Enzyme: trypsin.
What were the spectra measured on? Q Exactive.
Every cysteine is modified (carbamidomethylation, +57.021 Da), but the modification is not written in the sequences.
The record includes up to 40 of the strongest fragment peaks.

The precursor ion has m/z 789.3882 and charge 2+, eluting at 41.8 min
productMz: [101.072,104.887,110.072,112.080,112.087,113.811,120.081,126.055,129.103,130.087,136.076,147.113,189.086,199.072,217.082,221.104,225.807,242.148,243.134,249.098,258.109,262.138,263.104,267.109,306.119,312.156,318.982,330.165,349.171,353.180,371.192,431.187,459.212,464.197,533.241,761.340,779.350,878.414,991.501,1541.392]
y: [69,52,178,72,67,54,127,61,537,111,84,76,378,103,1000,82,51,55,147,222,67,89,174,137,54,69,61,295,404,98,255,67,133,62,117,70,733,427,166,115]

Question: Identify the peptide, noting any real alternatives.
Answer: SELEQLVSNTQSDK
Est. probability: 99%

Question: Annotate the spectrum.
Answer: y1 = 147.113, y2 = 262.138, y3 = 349.171, y7 = 779.350, y8 = 878.414, y9 = 991.501, b2 = 217.082, b3 = 330.165, b4 = 459.212, y1-H2O = 129.103, y1-NH3 = 130.087, y7-H2O = 761.340, b2-H2O = 199.072, b3-H2O = 312.156, a2 = 189.086, int. QL = 242.148, int. EL = 243.134, int. EQ = 258.109, int. LEQ-H2O = 353.180, int. LEQ = 371.192, int. SNTQ = 431.187, Q immonium = 101.072

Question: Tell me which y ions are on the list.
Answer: y1, y2, y3, y7, y8 and y9.

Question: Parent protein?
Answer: Phosphoenolpyruvate-protein phosphotransferase (ptsI, S5ZX53, Treponema pedis), residues 55 to 68.